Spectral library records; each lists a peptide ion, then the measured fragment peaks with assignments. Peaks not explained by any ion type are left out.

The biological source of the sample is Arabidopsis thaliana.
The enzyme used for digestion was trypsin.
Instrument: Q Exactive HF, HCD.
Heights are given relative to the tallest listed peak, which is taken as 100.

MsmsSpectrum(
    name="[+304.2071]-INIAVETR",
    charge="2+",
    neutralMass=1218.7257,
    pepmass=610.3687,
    peakList=[(102.0555, 40, "immonium E"), (112.0875, 12, "immonium R-NH3"), (158.0927, 26, "y1-NH3"), (175.1193, 73, "y1"), (259.1404, 18, "y2-NH3"), (276.1670, 100, "y2"), (299.1711, 18, "internal-NIA"), (305.2145, 85, "cleaved tag"), (390.3037, 23, "a1"), (418.2986, 59, "b1"), (532.3425, 36, "b2"), (575.3151, 12, "y5"), (645.4267, 29, "b3"), (688.4056, 13, "y6"), (716.4636, 36, "b4"), (802.4412, 18, "y7")]
)
Conf.: confident

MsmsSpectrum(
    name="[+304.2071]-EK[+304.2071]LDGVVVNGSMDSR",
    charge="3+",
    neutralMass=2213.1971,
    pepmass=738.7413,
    peakList=[(158.0925, 6, "y1-NH3"), (175.1192, 16, "y1"), (245.1248, 6, "y2-NH3"), (262.1511, 100, "y2"), (305.2143, 34, "cleaved tag"), (406.2621, 8, "a1"), (434.2574, 12, "b1"), (547.8397, 17, "b4^2"), (576.3497, 11, "b5^2"), (625.8840, 18, "b6^2"), (652.2720, 6, "y6"), (675.4184, 13, "b7^2"), (766.3146, 10, "y7"), (865.3829, 10, "y8"), (964.4503, 9, "y9"), (1120.5406, 34, "y11"), (1235.5687, 6, "y12")]
)
Conf.: confident